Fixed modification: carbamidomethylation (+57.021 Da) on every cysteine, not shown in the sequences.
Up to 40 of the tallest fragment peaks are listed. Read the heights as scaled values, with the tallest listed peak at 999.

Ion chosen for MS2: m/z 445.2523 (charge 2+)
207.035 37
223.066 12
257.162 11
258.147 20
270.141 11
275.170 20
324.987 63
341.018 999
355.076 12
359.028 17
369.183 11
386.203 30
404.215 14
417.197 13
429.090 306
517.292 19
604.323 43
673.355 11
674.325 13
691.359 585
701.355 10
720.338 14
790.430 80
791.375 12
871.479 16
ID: VVSSIEQK, 0.99
Calculated monoisotopic mass: 888.4916 Da
Intensity explained: 36%
Bonds covered: 6 of 7
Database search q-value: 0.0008
Measured neutral mass: 888.490 Da
Fragment matches:
y2 275.170
y3 404.215
y4 517.292
y5 604.323
y6 691.359
y7 790.430
y2-NH3 258.147
y3-H2O 386.203
y6-H2O 673.355
y6-NH3 674.325
internal SSIE 417.197

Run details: Source species: Oncorhynchus mykiss. Conditions of this sample: material: posterior intestinal mucosa; treatment: mock exposure (sterile tryptic soya broth); time: 3 days post exposure; extract: FASP tryptic digest. The digestion used trypsin. The mass spectrometer used for acquisition was TripleTOF 5600.